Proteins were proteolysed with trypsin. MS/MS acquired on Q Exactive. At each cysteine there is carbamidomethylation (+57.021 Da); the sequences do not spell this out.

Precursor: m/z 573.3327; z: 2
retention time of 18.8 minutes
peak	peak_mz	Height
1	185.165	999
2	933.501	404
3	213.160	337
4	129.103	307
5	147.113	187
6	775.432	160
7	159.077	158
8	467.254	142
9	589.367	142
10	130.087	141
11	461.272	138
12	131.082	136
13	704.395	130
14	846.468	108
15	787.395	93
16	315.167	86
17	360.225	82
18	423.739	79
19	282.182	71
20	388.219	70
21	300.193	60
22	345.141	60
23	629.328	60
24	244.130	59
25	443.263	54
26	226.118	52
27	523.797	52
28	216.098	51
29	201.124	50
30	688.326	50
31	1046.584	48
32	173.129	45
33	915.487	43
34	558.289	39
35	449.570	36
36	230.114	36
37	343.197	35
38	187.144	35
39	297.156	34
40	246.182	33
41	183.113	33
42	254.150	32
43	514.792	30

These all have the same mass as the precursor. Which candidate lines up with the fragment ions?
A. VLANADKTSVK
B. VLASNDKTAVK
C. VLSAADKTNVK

Chosen: C (VLSAADKTNVK). Match counts for b and y ions: 7 for A, 9 for B and 17 for C.

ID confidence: firm, 99%
Annotated peaks:
129.103 → y1-H2O
130.087 → y1-NH3
131.082 → int. SA-CO
147.113 → y1
159.077 → int. SA
173.129 → int. LS-CO
183.113 → int. LS-H2O
185.165 → a2
201.124 → int. LS
213.160 → b2
216.098 → int. TN
230.114 → int. SAA
244.130 → int. DK
246.182 → y2
282.182 → b3-H2O
300.193 → b3
315.167 → int. ADK
343.197 → b7 2+
345.141 → int. SAAD
360.225 → y3
388.219 → y7 2+
423.739 → y8 2+
443.263 → y4-H2O
461.272 → y4
467.254 → y9 2+
514.792 → y10-H2O 2+
523.797 → y10 2+
589.367 → y5
704.395 → y6
775.432 → y7
846.468 → y8
915.487 → y9-H2O
933.501 → y9
1046.584 → y10